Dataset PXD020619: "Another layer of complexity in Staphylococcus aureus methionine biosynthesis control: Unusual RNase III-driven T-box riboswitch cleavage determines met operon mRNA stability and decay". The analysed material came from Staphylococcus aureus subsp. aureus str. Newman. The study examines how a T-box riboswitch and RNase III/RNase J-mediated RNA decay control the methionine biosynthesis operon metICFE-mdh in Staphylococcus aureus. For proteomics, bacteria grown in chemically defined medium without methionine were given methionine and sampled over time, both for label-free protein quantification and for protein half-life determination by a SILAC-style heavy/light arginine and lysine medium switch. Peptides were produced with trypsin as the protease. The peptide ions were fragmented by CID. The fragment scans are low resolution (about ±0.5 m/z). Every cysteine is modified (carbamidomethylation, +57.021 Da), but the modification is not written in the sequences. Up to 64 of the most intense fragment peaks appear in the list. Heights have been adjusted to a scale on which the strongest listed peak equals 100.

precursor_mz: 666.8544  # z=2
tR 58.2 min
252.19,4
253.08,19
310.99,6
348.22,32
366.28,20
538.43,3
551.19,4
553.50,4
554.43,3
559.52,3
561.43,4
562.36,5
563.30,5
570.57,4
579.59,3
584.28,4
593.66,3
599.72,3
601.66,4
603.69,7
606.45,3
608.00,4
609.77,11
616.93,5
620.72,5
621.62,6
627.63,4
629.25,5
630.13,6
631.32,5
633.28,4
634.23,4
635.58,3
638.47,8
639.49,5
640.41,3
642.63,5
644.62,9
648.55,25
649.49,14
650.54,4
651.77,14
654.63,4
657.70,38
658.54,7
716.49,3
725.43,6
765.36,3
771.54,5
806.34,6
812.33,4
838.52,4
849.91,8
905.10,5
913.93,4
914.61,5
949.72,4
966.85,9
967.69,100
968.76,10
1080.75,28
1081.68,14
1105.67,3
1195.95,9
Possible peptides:
#1 HDIPVYINEPK(+8): 99%
Modifications: a heavy SILAC label on K11; Formula: C55[13C]6H93N13[15N]2O18; Error: -1.7 ppm; Share of listed intensity explained: 52%; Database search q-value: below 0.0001; From protein: Phosphoribosylglycinamide formyltransferase (purN, P65897); Organism: Staphylococcus aureus; Observed mass: 1331.694 Da
Ion assignments: y8 967.69; precursor-H2O^2 657.70; b3-H2O 348.22; y9 1080.75; b3 366.28; b2 253.08; b9 1081.68; y8+i 968.76; y10 1195.95; b6 725.43; y6 771.54; b5 562.36; y8-H2O 949.72; b7 838.52; y2 252.19